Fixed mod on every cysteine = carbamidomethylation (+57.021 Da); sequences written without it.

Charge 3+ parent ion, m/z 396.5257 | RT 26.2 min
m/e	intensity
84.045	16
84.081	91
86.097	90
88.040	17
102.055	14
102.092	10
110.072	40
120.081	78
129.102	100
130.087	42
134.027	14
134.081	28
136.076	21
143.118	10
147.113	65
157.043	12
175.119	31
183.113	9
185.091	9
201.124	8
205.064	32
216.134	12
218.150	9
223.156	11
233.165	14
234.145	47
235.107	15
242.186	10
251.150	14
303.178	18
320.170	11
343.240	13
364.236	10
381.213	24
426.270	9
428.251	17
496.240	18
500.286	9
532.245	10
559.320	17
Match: KLTM(ox)DSDFSK - 99%
Mass error: +1.1 ppm | Backbone bonds with an ion: 5 of 9 | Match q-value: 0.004 | Species: Caenorhabditis elegans | Order not fixed by the main ion series: K1-L2, T3-S6
Peak annotations:
  84.081 Imm-K-NH3
  86.097 Imm-L/I
  88.040 Imm-D
  120.081 Imm-F
  129.102 y(1)-H2O+
  130.087 y(1)-NH3+
  147.113 y(1)+
  216.134 y(2)-H2O+
  234.145 y(2)+
  242.186 b(2)+
  381.213 y(3)+
  426.270 b(4)-CH4SO+
  496.240 y(4)+

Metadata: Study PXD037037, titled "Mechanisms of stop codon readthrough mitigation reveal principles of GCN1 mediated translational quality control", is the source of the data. The study's record names Caenorhabditis elegans and Homo sapiens. Proteolysis was carried out with trypsin. The fragmentation method was HCD, and the measurements were made on Q Exactive HF.